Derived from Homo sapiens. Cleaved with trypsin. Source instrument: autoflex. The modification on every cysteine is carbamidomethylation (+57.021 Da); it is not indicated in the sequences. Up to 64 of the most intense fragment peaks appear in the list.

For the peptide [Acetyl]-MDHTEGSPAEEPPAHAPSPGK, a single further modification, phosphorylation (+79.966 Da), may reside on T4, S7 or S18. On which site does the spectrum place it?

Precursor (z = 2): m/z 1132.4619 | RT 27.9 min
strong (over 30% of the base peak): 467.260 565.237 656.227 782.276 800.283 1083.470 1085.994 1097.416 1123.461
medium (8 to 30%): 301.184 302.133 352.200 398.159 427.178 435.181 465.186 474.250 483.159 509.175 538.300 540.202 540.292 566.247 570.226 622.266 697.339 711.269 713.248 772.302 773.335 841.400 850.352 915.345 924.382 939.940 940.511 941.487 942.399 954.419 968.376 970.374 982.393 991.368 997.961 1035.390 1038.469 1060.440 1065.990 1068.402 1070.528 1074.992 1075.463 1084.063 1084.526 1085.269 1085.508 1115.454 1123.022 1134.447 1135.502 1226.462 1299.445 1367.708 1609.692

y(5) at 565.237, b(7) at 800.283 and b(10) at 1097.416 can be matched with the modification on S18, but not with it on S7. The evidence from y(5) at 565.237, b(5) at 656.227 and b(7) at 800.283 fits S18 and not T4. Site: S18. Peptide: [Acetyl]-MDHTEGSPAEEPPAHAPS[Phospho]PGK.

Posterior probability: 99%
Fragment annotation: 301.18 -> y(3) | 427.18 -> PAEE internal | 467.26 -> y(5)-H3PO4 | 509.18 -> b(4)-H2O | 538.30 -> y(6)-H3PO4 | 540.20 -> b(10)-H2O++ | 565.24 -> y(5) | 656.23 -> b(5) | 713.25 -> b(6) | 773.34 -> y(7) | 782.28 -> b(7)-H2O | 800.28 -> b(7) | 850.35 -> b(16)++ | 924.38 -> y(9)-NH3 | 940.51 -> y(10)-H3PO4 | 968.38 -> b(9) | 982.39 -> b(18)++ | 1038.47 -> y(10) | 1083.47 -> precursor-H3PO4++ | 1097.42 -> b(10) | 1123.46 -> precursor-H2O++ | 1226.46 -> b(11)